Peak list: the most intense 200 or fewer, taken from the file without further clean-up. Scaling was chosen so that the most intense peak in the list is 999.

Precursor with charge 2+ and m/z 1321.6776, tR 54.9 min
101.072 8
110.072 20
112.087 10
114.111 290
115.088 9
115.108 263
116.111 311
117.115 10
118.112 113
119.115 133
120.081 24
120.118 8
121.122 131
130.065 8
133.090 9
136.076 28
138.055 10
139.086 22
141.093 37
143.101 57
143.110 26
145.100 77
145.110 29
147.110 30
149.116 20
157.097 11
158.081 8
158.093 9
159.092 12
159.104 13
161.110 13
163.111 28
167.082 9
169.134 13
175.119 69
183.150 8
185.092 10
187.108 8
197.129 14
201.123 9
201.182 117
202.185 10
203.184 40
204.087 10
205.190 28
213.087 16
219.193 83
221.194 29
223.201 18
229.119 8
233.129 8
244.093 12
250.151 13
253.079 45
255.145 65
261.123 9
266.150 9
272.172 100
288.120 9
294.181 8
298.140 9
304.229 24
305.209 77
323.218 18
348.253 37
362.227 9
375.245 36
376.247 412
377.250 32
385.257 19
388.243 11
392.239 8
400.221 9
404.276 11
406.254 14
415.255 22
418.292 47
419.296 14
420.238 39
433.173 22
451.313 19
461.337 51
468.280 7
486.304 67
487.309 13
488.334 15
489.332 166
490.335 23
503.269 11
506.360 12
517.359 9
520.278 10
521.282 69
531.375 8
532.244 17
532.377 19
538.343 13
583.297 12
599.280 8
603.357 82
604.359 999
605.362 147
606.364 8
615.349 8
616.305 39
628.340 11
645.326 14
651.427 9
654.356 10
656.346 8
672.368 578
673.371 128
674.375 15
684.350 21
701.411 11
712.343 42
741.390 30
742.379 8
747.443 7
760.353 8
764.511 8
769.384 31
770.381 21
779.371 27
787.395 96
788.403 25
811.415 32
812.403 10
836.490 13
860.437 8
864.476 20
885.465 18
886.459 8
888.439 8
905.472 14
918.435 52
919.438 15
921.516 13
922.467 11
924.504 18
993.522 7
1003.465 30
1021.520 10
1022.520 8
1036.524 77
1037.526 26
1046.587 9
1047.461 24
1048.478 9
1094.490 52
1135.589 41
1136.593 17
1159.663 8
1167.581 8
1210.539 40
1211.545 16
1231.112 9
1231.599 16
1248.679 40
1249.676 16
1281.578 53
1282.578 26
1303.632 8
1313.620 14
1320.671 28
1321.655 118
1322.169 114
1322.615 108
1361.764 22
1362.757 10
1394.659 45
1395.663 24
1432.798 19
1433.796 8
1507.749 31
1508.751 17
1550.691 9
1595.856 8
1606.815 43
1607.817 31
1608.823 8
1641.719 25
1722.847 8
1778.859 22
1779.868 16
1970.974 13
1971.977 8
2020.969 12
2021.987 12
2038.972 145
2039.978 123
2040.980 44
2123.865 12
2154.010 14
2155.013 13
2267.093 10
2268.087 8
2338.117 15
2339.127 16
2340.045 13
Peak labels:
* 175.12 = y1 +R
* 272.17 = y2 +P
* 385.26 = y3 +I
* 486.30 = y4 +T
* 615.35 = y5 +E
* 672.37 = y6 +G
* 787.40 = y7 +N(+0.98)
* 918.44 = y8 +M
* 1210.54 = y10 +YE
* 1281.58 = y11 +A
* 1394.66 = y12 +L
* 1507.75 = y13 +I
* 1606.82 = y14 +V
* 1778.86 = y16 +GD
* 2038.97 = y18 +PY
* 2154.01 = y19 +D
* 2267.09 = y20 +L
* 376.25 = b1 +(+304.21)-A
* 489.33 = b2 +L
* 604.36 = b3 +D
* 701.41 = b4 +P
* 864.48 = b5 +Y
* 1036.52 = b7 +GD
* 1135.59 = b8 +V
* 1248.68 = b9 +I
* 1361.76 = b10 +L
* 1432.80 = b11 +A
* 1595.86 = b12 +Y
* 1970.97 = b15 +EMN(+0.98)
* 158.09 = y1-NH3
* 255.15 = y2-NH3
* 654.36 = y6-H2O
* 769.38 = y7-H2O
* 2020.97 = y18-H2O
* 348.25 = a1
* 461.34 = a2
* 185.09 = int. DP-CO
* 201.12 = int. LD-CO
* 213.09 = int. DP
* 229.12 = int. LD
* 233.13 = int. PY-CO
* 261.12 = int. PY
* 288.12 = int. GET
* 433.17 = int. DPYG
* 532.24 = int. PYGDV
* 645.33 = int. PYGDVI
* 112.09 = R-NH3 immonium
* 136.08 = Y immonium
* 114.11 = tag reporter
* 115.11 = tag reporter
* 116.11 = tag reporter
* 117.12 = tag reporter
* 118.11 = tag reporter
* 119.12 = tag reporter
* 120.12 = tag reporter
* 121.12 = tag reporter
* 377.25 = b1 M+1
* 487.31 = y4 M+1
* 490.34 = b2 M+1
* 605.36 = b3 M+1
* 606.36 = b3 M+2
* 673.37 = y6 M+1
* 674.38 = y6 M+2
* 770.38 = y7-H2O M+1
* 788.40 = y7 M+1
* 919.44 = y8 M+1
* 1037.53 = b7 M+1
* 1136.59 = b8 M+1
* 1211.55 = y10 M+1
* 1249.68 = b9 M+1
* 1282.58 = y11 M+1
* 1362.76 = b10 M+1
* 1395.66 = y12 M+1
* 1433.80 = b11 M+1
* 1508.75 = y13 M+1
* 1607.82 = y14 M+1
* 1608.82 = y14 M+2
* 1779.87 = y16 M+1
* 1971.98 = b15 M+1
* 2021.99 = y18-H2O M+1
* 2039.98 = y18 M+1
* 2040.98 = y18 M+2
* 2155.01 = y19 M+1
* 2268.09 = y20 M+1
Proposed sequence: (+304.21)-ALDPYGDVILAYEMN(+0.98)GETIPR 0.99
Calculated monoisotopic mass: 2641.3252 Da | Mass error: +5.8 ppm | Protein match: sulfite oxidase (C7M84_000207, A0A3R7MFE6) | Protein positions: 352-372 | Species: Penaeus vannamei | Neutral mass: 2641.341 Da | Order not fixed by the main ion series: G6-D7

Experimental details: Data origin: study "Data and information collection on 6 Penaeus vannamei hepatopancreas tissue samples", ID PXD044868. The sample derives from Penaeus vannamei. Hepatopancreas protein extraction, iTRAQ labelling of pooled subgroups (3 per group), LC-MS/MS on a Q Exactive HF. Enzyme used for proteolysis: trypsin. Run on Q Exactive HF.